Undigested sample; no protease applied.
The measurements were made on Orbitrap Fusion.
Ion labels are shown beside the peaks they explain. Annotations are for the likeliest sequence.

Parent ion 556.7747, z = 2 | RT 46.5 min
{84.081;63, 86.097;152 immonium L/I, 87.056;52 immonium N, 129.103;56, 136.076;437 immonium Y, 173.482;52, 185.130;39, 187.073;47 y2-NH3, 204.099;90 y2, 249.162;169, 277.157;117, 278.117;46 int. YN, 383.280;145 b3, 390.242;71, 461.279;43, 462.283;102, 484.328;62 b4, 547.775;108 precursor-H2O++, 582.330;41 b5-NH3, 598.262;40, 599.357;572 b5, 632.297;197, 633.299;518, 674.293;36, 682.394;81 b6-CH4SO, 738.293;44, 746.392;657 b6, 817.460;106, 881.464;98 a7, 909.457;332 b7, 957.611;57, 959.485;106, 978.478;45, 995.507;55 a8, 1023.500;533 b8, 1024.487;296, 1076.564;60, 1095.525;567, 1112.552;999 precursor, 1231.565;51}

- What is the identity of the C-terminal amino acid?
  Residue: alanine (A).

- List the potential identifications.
  RLLTDM[Oxidation]YNA, probability 99%

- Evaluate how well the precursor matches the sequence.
  Using the theoretical m/z of 556.7739, one obtains an error of +1.5 ppm.

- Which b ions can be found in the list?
  b3, b4, b5, b6, b7 and b8.

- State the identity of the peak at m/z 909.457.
  The annotation at m/z 909.457 is b7, which stands for the first 7 residues (RLLTDMY), charge 1+.